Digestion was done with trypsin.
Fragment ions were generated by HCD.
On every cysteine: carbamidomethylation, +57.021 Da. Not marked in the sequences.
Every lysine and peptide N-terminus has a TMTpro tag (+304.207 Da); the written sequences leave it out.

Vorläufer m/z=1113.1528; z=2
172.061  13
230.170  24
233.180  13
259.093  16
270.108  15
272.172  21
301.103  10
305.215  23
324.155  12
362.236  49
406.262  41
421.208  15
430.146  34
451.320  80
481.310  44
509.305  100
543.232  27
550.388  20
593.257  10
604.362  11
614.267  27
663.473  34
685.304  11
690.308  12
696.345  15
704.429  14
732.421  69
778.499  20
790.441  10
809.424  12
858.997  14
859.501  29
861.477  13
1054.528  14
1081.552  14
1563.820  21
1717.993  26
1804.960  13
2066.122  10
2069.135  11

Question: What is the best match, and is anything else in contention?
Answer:
1) GFPPSASLCLLDLVK (0.99)

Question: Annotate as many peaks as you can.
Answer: 305.22 [tag ion]; 362.24 [b1]; 451.32 [y1]; 481.31 [a2]; 509.31 [b2]; 550.39 [y2]; 663.47 [y3]; 778.50 [y4]; 790.44 [b5]; 859.00 [y13^2]; 861.48 [b6]

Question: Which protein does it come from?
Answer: DNA-dependent protein kinase catalytic subunit (PRKDC, P78527, Homo sapiens), residues 1156 to 1170.

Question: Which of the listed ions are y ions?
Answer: y1, y2, y3, y4 and y13.